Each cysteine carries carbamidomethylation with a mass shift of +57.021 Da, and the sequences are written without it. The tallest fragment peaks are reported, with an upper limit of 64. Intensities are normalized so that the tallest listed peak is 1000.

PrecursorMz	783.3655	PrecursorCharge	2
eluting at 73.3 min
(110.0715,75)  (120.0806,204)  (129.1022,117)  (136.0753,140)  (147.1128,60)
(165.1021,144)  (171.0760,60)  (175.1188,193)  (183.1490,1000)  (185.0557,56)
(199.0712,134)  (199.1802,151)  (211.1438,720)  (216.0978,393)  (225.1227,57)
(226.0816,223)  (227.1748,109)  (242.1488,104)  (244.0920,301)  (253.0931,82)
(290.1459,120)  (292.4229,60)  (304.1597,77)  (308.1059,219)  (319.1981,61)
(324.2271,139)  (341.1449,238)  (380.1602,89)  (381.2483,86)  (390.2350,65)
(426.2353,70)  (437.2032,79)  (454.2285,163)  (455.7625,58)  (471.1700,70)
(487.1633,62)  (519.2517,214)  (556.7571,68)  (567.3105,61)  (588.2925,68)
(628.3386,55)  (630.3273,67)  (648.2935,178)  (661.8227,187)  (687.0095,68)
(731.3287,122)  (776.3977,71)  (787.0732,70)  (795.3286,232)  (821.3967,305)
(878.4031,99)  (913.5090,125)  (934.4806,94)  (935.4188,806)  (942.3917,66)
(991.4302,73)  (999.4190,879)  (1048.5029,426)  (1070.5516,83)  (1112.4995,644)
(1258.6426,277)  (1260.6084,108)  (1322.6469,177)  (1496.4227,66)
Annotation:
175.1188  y_1 +R
304.1597  y_2 +E
519.2517  y_5 +GSA
648.2935  y_6 +E
795.3286  y_7 +M[Oxidation]
942.3917  y_8 +F
999.4190  y_9 +G
1112.4995  y_10 +L
556.7571  y_10²⁺
1322.6469  y_12 +PI
661.8227  y_12²⁺
244.0920  b_2 +NE
341.1449  b_3 +P
454.2285  b_4 +I
567.3105  b_5 +L
731.3287  y_7-CH4SO
878.4031  y_8-CH4SO
935.4188  y_9-CH4SO
1048.5029  y_10-CH4SO
1258.6426  y_12-CH4SO
226.0816  b_2-H2O
437.2032  b_4-NH3
216.0978  a_2
426.2353  a_4
324.2271  internal PIL
381.2483  internal PILG
120.0806  immonium F
Rank 1: NEPILGFM[Oxidation]EGSAER
Assignment confidence: 0.99
Competing matches: none
PTMs: oxidation on M8; Elemental formula: C66H104N18O24S; Theoretical neutral mass: 1564.7192 Da; Precursor error: -1.7 ppm; Matched intensity: 57%; Cleavages seen: 10 of 13; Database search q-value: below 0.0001
Probable co-eluting peptide: FCYYIGATSDAATK/2 at m/z 784.36, with y_1 147.1128, b_2 308.1059, y_3 319.1981, y_4 390.2350, b_3 471.1700, y_9 821.3967, y_10 934.4806, y_12 1260.6084

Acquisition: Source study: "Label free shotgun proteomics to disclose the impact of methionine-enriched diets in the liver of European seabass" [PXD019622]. In terms of species, the sample is from Dicentrarchus labrax. The sample: material: liver; time: 85 days of feeding. The protease here was trypsin. Spectrometer: Q Exactive.